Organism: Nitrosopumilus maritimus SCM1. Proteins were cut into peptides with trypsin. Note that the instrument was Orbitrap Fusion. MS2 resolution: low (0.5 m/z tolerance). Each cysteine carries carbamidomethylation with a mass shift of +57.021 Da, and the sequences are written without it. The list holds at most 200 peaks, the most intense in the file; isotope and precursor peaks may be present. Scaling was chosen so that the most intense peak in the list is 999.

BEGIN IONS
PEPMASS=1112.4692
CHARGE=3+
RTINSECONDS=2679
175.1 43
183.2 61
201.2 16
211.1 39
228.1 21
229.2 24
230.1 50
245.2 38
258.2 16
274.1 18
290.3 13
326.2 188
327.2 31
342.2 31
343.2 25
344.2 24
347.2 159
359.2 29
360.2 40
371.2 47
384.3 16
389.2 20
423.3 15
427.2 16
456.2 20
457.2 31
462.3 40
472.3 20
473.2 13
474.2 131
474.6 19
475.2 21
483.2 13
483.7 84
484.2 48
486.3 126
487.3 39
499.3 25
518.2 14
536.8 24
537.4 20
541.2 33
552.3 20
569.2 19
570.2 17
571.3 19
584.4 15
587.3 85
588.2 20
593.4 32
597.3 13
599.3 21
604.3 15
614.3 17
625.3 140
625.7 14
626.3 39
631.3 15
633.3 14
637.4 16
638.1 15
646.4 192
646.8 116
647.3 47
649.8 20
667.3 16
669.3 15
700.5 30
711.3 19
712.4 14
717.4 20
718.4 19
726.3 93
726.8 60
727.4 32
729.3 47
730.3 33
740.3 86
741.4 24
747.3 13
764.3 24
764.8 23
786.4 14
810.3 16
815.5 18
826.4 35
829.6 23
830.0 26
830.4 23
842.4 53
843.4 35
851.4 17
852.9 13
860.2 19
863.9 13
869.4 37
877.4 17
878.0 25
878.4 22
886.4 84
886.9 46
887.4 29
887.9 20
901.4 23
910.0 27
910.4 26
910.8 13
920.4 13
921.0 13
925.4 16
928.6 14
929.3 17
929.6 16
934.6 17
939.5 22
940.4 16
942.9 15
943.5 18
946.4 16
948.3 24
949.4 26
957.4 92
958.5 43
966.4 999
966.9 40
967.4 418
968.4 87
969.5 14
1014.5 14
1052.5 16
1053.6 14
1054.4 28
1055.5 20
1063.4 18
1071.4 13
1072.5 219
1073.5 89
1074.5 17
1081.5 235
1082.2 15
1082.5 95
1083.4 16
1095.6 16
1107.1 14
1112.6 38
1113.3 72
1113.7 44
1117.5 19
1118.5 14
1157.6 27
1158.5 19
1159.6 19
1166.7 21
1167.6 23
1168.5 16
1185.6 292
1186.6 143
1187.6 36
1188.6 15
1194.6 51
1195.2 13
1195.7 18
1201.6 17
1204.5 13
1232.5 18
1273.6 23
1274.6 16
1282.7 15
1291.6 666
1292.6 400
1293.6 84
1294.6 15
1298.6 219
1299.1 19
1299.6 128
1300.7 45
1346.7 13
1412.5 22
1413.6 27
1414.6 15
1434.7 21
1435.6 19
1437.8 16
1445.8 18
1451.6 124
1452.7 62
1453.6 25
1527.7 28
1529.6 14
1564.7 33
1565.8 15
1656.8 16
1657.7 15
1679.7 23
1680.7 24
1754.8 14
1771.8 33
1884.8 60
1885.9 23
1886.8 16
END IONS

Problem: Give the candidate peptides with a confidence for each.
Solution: FVHDDDLDDIINDEDLCPLDPEDYDGDR
Match confidence: confident, 99%

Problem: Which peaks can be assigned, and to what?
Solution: 175.1 y1, 229.2 b2-H2O, 347.2 y3, 462.3 y4, 483.7 y8++, 499.3 b4, 536.8 b9++, 593.4 b10++, 625.3 y5, 646.4 y11++, 649.8 b11++, 726.3 y12++, 729.3 b6, 740.3 y6, 741.4 y6 13C, 842.4 b7, 843.4 b7 13C, 869.4 y7, 886.4 b15++, 939.5 b8-H2O, 940.4 b8-H2O 13C, 949.4 y8-NH3, 957.4 b8, 958.5 b8 13C, 966.4 y8, 1054.4 b9-H2O, 1055.5 b9-H2O 13C, 1072.5 b9, 1073.5 b9 13C, 1081.5 y9, 1157.6 a10, 1167.6 b10-H2O, 1168.5 b10-H2O 13C, 1185.6 b10 or b20++, 1194.6 y10, 1273.6 y11-H2O, 1274.6 y11-H2O 13C, 1291.6 y11, 1292.6 y11 13C, 1298.6 b11 or b22++, 1434.7 y12-NH3, 1435.6 y12-NH3 13C, 1451.6 y12, 1452.7 y12 13C, 1527.7 b13, 1564.7 y13, 1565.8 y13 13C, 1679.7 y14, 1680.7 y14 13C, 1771.8 b15, 1884.8 b16, 1885.9 b16 13C

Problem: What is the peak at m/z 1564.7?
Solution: The peak at m/z 1564.7 is assigned to y13, which represents the last 13 residues (LCPLDPEDYDGDR), charge 1+.

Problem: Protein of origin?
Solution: Thrombospondin type 3 repeat (Nmar_1527, A9A4W9), residues 687 to 714; the same sequence is also encoded elsewhere (other genes: 1).